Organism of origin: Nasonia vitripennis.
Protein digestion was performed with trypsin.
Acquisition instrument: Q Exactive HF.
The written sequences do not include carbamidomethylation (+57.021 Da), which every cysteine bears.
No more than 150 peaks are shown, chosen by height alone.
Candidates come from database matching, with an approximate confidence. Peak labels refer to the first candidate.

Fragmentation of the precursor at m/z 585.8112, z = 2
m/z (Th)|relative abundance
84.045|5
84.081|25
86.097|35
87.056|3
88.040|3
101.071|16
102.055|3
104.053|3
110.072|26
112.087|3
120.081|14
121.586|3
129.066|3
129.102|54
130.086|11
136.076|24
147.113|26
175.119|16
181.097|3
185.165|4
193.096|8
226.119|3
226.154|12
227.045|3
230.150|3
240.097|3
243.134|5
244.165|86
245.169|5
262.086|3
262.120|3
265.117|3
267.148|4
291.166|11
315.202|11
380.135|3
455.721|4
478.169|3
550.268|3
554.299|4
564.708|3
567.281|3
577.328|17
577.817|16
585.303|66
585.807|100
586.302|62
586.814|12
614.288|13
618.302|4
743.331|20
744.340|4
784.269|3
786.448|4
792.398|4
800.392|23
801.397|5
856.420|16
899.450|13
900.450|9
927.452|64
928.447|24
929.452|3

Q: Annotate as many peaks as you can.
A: 147.113 -> y1+, 244.165 -> y2+, 315.202 -> y3+, 614.288 -> b5+, 743.331 -> b6+, 856.420 -> b7+, 927.452 -> b8+, 129.102 -> y1-H2O+, 130.086 -> y1-NH3+, 226.154 -> y2-H2O+, 455.721 -> b8-NH3++, 87.056 -> a1+, 585.807 -> parent++, 243.134 -> EI internal, 84.045 -> imm E-H2O, 84.081 -> imm K-NH3, 86.097 -> imm L/I, 88.040 -> imm D, 102.055 -> imm E, 112.087 -> imm R-NH3, 245.169 -> y2+ 13C, 744.340 -> b6+ 13C, 928.447 -> b8+ 13C, 929.452 -> b8+ 13C2

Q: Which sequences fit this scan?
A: NRDIDEIAPK
Confidence: 0.99

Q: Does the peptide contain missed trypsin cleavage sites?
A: The missed-cleavage count is 1, with no cut after R2.